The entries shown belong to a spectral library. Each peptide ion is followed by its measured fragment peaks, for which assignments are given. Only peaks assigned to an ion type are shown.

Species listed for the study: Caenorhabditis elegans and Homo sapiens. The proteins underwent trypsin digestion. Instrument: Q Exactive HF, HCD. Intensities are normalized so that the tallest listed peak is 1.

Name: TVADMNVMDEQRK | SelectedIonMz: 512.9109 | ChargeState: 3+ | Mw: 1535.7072
#mz	Int.	Ion
129.102	0.17	y1-H2O
130.086	0.07	y1-NH3
143.118	0.30	internal-VA-CO
147.113	0.12	y1
159.076	0.05	internal-AD-CO
171.113	0.09	internal-VA
173.129	1.00	a2
187.071	0.08	internal-AD
201.123	0.17	b2
219.080	0.04	internal-DM-CO
244.165	0.08	a3
246.091	0.11	internal-MN
247.074	0.04	internal-DM
286.141	0.07	internal-VAD
318.111	0.03	internal-ADM
345.161	0.02	internal-MNV
361.119	0.04	internal-DMN
431.271	0.07	y3
432.156	0.05	internal-ADMN
453.227	0.03	y7^2
510.252	0.04	y8^2
560.315	0.07	y4
575.770	0.07	y9^2
668.802	0.06	y11^2
675.341	0.12	y5
788.366	0.02	y6-H2O
806.385	0.26	y6
905.446	0.08	y7
1019.496	0.10	y8
//
Chance of being right: 99%

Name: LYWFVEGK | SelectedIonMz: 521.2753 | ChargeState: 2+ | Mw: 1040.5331
#mz	Int.	Ion
72.081	0.28	imm. V
84.045	0.07	imm. E-H2O
84.081	0.11	imm. K-NH3
86.097	1.00	imm. L/I
102.055	0.11	imm. E
120.081	0.66	imm. F
129.102	0.18	y1-H2O
130.087	0.10	y1-NH3
136.076	0.66	imm. Y
147.113	0.17	y1
159.091	0.23	imm. W
187.108	0.05	y2-NH3
204.134	0.17	y2
249.160	0.35	a2
306.162	0.09	internal-WF-CO
315.167	0.13	y3-H2O
333.177	0.13	y3
334.154	0.11	internal-WF
432.246	0.12	y4
579.317	0.10	y5
765.395	0.11	y6
//
Chance of being right: 99%

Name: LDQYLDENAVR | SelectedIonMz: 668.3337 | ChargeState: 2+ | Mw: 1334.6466
#mz	Int.	Ion
101.072	1.00	imm. Q
102.056	0.21	imm. E
136.076	0.81	imm. Y
175.119	0.71	y1
201.123	0.47	a2
229.118	0.50	b2
345.223	0.11	y3
357.177	0.53	b3
459.267	0.26	y4
545.271	0.34	y9-H2O^2
588.311	0.59	y5
703.338	0.88	y6
816.424	0.97	y7
979.485	0.68	y8
1090.515	0.17	y9-NH3
1107.543	0.16	y9
1222.568	0.19	y10
//
Chance of being right: 99%

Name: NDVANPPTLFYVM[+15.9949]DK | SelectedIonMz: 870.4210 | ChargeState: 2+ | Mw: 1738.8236
#mz	Int.	Ion
120.081	0.14	imm. F
129.102	0.19	y1-H2O
130.087	0.10	y1-NH3
136.076	0.22	imm. Y
147.113	0.14	y1
202.083	0.15	a2
230.077	1.00	b2
301.150	0.16	a3
311.134	0.12	b3-H2O
312.120	0.10	b3-NH3
329.146	0.97	b3
400.182	0.26	b4
409.174	0.15	y3
508.242	0.10	y4
581.814	0.12	y10-CH4SO^2
607.305	0.09	y5-CH4SO
613.811	0.34	y10^2
671.308	0.14	y5
719.379	0.13	internal-PPTLFY
754.374	0.09	y6-CH4SO
1129.559	0.16	y9
1162.617	0.50	y10-CH4SO
1226.611	0.51	y10
//
Chance of being right: 99%